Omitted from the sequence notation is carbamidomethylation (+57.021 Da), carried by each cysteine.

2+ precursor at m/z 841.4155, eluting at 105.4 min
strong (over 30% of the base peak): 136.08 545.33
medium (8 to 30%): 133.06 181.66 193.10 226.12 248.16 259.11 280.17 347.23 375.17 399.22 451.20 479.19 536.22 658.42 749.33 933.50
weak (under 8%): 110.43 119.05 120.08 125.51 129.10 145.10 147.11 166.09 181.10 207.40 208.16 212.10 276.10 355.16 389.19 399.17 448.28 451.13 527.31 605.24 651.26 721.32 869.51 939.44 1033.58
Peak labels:
120.08  imm F
129.10  y1-H2O
136.08  imm Y
147.11  y1
248.16  y2
259.11  b2
276.10  int(M(ox)Q)
347.23  y3
375.17  int(VM(ox)Q)
389.19  int(M(ox)QI)
399.22  int(PTVT)
448.28  y4
451.20  a4
479.19  b4
536.22  b5
545.33  y5
658.42  y6
749.33  b7
869.51  y8-CH4SO
933.50  y8
Best match: (pyro)-QFGYGNVM(ox)QIPTVTK (high, 99%)
Calculated monoisotopic mass: 1680.8181 Da
Precursor mass error: -1.0 ppm
Intensity explained: 69%
Cleavages seen: 10 of 14
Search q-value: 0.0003
Protein: Large ribosomal subunit protein uL5 (rplE, P9WH83)
Position in protein: 26-40
Organism: Mycobacterium tuberculosis
Order not fixed by the main ion series: Q1-F2, G3-Y4, N6-V7, M8-Q9

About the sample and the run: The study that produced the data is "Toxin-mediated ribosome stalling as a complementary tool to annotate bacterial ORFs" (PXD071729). The sample was taken from Mycobacterium tuberculosis H37Rv. The protease used was trypsin. Instrument for these spectra: Orbitrap Eclipse.